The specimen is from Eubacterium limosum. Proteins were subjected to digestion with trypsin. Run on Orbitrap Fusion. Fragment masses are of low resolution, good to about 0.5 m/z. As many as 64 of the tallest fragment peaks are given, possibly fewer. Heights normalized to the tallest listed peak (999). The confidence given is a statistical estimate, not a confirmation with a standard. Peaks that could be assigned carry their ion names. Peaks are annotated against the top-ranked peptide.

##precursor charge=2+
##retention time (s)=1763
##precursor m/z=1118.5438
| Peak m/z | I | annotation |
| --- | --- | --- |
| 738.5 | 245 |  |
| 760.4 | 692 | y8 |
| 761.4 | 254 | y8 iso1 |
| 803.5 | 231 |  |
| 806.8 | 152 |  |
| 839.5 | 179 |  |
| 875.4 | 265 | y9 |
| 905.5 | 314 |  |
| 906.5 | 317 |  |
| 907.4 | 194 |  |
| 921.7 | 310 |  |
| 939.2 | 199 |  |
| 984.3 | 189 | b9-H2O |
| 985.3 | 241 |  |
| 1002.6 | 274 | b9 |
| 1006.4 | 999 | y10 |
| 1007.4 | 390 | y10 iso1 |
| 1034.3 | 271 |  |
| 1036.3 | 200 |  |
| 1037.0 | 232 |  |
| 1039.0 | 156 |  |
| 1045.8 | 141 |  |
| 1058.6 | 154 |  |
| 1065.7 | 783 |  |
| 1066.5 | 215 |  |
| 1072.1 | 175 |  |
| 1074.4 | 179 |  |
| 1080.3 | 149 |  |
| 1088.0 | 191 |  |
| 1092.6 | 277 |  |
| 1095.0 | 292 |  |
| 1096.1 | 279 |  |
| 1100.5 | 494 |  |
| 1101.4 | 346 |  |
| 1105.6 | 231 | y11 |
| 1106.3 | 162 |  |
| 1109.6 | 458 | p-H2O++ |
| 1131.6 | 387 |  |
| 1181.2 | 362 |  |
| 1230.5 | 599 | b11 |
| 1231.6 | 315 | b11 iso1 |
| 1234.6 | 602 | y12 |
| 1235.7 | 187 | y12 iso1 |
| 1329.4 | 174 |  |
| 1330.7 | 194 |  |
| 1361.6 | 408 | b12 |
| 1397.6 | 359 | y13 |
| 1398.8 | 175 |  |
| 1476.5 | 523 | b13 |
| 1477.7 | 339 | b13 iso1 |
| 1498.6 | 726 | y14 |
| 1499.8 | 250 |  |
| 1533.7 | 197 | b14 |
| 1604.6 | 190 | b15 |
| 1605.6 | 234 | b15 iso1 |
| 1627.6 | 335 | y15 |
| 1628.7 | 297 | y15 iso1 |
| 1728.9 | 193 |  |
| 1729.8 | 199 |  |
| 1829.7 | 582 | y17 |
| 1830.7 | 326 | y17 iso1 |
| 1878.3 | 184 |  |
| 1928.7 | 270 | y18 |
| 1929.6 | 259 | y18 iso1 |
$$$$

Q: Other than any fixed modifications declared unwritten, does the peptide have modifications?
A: No, nothing to report.

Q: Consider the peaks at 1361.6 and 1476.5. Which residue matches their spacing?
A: The residue matching the gap of 114.9 is aspartate (D), residue mass 115.0.

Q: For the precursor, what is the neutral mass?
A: M = (m/z − 1.00728) × 2 = 2235.073 Da.

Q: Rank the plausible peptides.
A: GHIVTTETYEVMDGASGEVIK
Match confidence: near certain, 99%
Other possibilities: none close

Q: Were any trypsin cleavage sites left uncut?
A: No site was missed.

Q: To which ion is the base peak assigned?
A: That peak, m/z 1006.4, is y10: the last 10 residues (MDGASGEVIK), charge 1+.

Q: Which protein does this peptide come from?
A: Pyridine nucleotide-disulfide oxidoreductase (B2M23_01280, A0AAC9QRD9), residues 263 to 283 (shared; other genes: 2).

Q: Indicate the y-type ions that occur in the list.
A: y8, y9, y10, y11, y12, y13, y14, y15, y17 and y18.